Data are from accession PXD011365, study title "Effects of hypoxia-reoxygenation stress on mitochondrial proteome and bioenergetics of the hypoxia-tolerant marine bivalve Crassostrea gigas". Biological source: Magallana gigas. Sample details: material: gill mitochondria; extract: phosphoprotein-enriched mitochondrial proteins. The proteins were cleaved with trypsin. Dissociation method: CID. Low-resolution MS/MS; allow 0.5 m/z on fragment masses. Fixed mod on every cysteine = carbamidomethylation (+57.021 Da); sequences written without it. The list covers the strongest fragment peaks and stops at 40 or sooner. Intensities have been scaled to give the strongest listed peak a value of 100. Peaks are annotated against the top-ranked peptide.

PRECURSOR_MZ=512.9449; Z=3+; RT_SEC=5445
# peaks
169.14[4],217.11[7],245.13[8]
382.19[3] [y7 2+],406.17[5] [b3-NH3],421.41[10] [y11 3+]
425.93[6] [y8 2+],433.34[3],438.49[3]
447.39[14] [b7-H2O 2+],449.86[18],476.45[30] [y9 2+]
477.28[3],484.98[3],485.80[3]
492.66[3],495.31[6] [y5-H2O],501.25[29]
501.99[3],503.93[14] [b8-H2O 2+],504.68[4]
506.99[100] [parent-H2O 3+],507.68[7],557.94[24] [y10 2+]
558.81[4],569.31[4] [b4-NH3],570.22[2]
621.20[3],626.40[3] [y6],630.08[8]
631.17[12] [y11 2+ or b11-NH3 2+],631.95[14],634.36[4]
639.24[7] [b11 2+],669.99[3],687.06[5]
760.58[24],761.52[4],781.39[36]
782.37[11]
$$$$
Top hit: QFFYTSHLPGVLK
P(correct): 99%
Modified residues: none | Calculated monoisotopic mass: 1535.8136 Da | Mass error: -0.5 ppm | Share of listed intensity explained: 53% | Bond coverage: 7 of 12 | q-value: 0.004 | Protein: fatty acid amide hydrolase (A0A8W8MS98) | Location: 408-420 | Order not fixed by the main ion series: Q1-F2, L8-V11, L12-K13